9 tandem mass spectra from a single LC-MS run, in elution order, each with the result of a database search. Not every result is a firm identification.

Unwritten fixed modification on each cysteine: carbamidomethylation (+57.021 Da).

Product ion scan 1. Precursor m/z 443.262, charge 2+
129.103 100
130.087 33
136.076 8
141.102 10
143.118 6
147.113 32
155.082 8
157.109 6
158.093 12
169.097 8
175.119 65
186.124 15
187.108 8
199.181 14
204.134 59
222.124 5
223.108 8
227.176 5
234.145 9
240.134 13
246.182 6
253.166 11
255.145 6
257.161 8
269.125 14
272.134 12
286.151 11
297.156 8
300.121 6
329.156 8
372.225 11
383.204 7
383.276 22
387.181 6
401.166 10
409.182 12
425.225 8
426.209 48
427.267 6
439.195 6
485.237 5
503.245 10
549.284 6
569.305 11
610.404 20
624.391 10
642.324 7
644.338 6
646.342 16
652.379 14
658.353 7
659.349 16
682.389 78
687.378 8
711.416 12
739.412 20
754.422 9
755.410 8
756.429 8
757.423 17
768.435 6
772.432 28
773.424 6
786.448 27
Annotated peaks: y1-H2O 129.103; y1-NH3 130.087; y1 147.113; y2-H2O 186.124; y2-NH3 187.108; a2 199.181; y2 204.134; b2 227.176; internal-PSD 300.121; b3 383.276; y5-H2O 485.237; y5 503.245; y6-NH3 642.324; y6 659.349; b6 682.389; a7 711.416; b7 739.412; y7-H2O 754.422; y7-NH3 755.410; y7 772.432
Best candidate: ILRPSDGK, 0.99
Bonds covered: 5 of 7

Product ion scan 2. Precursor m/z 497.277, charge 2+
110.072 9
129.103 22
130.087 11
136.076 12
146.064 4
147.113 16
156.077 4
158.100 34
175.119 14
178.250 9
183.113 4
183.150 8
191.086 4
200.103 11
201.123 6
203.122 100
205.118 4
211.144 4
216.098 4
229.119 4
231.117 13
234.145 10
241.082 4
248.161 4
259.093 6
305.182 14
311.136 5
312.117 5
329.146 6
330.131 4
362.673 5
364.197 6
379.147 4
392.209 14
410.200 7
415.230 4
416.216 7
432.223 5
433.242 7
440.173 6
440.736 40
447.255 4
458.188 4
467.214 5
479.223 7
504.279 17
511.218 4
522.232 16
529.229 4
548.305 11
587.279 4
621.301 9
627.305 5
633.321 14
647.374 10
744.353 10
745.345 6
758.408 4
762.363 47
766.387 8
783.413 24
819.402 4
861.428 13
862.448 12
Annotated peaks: y1 175.119; a2 183.150; b2 211.144; y6++ 392.209; y7-NH3++ 432.223; y7++ 440.736; y6-NH3 766.387; y6 783.413; y7-H2O 862.448
Best candidate: LPPEERPR, 0.90
Bonds covered: 3 of 7
Another precursor seems to contribute: MVEEAQASK (2+, m/z 496.74): y1 147.113; b2 231.117; y2 234.145; y3 305.182; y4 433.242; y5 504.279; y6 633.321; y7 762.363; y8 861.428

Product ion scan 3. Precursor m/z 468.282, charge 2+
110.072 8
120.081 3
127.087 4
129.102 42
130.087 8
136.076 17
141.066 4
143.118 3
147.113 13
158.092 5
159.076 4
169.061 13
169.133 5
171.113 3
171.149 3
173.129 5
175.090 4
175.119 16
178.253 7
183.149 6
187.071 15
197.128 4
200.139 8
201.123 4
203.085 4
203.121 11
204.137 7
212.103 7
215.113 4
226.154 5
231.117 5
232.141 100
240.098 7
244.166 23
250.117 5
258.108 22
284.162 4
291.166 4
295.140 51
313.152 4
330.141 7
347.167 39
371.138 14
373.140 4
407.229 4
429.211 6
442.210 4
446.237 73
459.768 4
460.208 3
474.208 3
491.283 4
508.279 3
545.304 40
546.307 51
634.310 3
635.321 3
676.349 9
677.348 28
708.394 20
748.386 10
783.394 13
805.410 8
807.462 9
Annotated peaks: y1-H2O 129.102; y1-NH3 130.087; imm(Y) 136.076; y1 147.113; y2-H2O 226.154; y2 244.166; y3 407.229; prec-NH3++ 459.768; y4 508.279; y6 708.394; y7 807.462
Best candidate: KVSLTYPK, 0.90
Bonds covered: 6 of 7

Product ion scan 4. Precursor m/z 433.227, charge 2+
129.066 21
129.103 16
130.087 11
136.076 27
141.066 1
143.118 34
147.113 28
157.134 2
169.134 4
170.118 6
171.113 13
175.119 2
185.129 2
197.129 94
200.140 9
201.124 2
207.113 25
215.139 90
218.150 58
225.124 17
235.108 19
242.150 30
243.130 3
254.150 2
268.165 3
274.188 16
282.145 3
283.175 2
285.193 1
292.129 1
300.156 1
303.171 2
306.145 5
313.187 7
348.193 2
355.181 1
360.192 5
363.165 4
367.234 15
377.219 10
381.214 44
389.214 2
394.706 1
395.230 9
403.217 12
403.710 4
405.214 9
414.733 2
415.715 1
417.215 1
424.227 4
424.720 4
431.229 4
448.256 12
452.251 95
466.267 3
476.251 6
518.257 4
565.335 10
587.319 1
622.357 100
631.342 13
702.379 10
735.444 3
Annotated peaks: imm(Y) 136.076; y1 175.119; a2 207.113; b2 235.108; y2 274.188; b3 348.193; y3 389.214; y4 518.257; y5 631.342; y6 702.379
Best candidate: YALEDVR, 0.90
Bonds covered: 6 of 6
Another precursor seems to contribute: EIGLAYAK (2+, m/z 432.74): y1 147.113; y2 218.150; b3 300.156; y3 381.214; y4 452.251; y5 565.335; y6 622.357; y7 735.444

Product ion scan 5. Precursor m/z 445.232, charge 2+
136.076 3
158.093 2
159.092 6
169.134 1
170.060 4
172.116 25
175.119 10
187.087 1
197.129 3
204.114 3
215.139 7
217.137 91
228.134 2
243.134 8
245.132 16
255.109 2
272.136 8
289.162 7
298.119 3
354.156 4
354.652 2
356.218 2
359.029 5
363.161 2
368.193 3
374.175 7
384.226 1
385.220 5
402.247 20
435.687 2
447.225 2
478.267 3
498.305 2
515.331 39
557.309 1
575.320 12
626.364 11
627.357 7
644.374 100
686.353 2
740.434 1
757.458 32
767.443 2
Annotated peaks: imm(W) 159.092; b2-NH3 298.119; y4 478.267; y5-H2O 557.309; y5 575.320; y6-NH3 686.353
Best candidate: WQPPSFK, 0.90
Bonds covered: 2 of 6
Protein: Selenocysteine-specific elongation factor (selB, Q46455)
Another precursor seems to contribute: MLEILNR (2+, m/z 444.75): y1 175.119; b2 245.132; y2 289.162; b3 374.175; y3 402.247; y4 515.331; y5 644.374; y6 757.458

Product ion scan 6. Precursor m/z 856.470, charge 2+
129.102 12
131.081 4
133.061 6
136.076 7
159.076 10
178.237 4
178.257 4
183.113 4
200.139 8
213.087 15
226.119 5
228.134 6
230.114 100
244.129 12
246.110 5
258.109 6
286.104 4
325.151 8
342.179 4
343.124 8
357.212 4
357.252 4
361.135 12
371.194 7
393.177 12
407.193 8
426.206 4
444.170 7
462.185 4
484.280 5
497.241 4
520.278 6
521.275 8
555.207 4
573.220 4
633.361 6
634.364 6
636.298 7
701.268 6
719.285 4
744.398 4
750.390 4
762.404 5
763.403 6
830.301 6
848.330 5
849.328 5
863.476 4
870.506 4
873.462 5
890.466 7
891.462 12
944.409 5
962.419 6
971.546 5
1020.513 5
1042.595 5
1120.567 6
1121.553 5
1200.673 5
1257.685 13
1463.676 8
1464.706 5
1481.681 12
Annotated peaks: y1-H2O 129.102; a2 200.139; b2 228.134; b3-NH3 325.151; b3 342.179; y3 357.252; y9 870.506; y10 971.546; y11 1042.595; y13 1200.673; y14 1257.685
Best candidate: QVNLGGTATGTGLNAPLK, 0.90
Bonds covered: 8 of 17

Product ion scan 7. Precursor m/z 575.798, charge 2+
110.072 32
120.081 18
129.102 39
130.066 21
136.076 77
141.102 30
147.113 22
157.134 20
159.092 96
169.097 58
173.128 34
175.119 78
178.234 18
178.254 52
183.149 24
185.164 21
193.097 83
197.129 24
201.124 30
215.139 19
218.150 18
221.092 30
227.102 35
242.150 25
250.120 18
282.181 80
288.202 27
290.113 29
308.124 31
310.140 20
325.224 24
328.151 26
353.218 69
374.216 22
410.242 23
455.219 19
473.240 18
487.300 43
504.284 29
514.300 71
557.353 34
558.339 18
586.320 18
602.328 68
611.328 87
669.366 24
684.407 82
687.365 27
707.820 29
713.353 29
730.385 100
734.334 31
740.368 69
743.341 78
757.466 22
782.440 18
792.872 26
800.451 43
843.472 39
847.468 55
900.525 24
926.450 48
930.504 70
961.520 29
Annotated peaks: imm(Y) 136.076; y1 175.119; a2 193.097; b2 221.092; b3-H2O 290.113; b3 308.124; y3 374.216; y4 487.300; y5 602.328; y6-NH3 713.353; y6 730.385; y7 843.472; y8 930.504
Best candidate: GYSLQDLAQR, 0.99
Bonds covered: 7 of 9
Another precursor seems to contribute: KGTADLTLWEGEIHR (3+, m/z 575.97): b5 473.240; b6 586.320; y5 611.328; b7 687.365; y6 740.368; b8 800.451; y7 926.450

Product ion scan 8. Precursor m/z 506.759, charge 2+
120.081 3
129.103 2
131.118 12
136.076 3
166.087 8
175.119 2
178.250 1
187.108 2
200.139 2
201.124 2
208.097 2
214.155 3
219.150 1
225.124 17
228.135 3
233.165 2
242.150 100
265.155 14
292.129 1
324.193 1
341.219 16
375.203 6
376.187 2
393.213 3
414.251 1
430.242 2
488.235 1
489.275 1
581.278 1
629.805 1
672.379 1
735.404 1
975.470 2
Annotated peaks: imm(F) 120.081; y1-H2O 129.103; imm(Y) 136.076; y2-NH3 187.108; y7 735.404
Best candidate: YNFAELAGK, 0.60

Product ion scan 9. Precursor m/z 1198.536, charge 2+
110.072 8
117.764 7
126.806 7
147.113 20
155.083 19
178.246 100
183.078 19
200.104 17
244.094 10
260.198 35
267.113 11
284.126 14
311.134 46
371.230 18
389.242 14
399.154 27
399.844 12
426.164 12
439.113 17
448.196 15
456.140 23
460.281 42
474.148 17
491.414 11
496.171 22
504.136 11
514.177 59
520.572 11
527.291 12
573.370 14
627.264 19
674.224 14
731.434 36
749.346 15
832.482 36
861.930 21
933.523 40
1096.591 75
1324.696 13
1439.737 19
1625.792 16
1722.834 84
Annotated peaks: y1 147.113; internal-PG 155.083; b2-H2O 183.078; internal-AQ 200.104; internal-QD 244.094; y2 260.198; internal-PGE 284.126; b3-H2O 311.134; y3-H2O 371.230; y3 389.242; internal-DPGE 399.154; b4-H2O 426.164; y4 460.281; internal-QDDD 474.148; internal-PGEDD 514.177; y5 573.370; internal-PGEDDI 627.264; b6 674.224; y7 731.434; y8 832.482; y16++ 861.930; y9 933.523; y10 1096.591; y12 1324.696; y13 1439.737; y15 1625.792; y16 1722.834
Best candidate: EAQDDDPGEDDIYTTGTIAEIK, 0.99
Bonds covered: 13 of 21

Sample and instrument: Taxon: Moorella thermoacetica ATCC 39073. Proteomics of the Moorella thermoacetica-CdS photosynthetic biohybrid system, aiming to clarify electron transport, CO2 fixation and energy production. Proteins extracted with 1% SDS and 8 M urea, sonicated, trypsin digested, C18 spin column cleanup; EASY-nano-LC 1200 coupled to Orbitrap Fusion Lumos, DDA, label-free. Recorded for this sample: strain: ATCC 39073. Peptides were produced with trypsin as the protease. Recorded with HCD fragmentation (instrument: Orbitrap Fusion Lumos).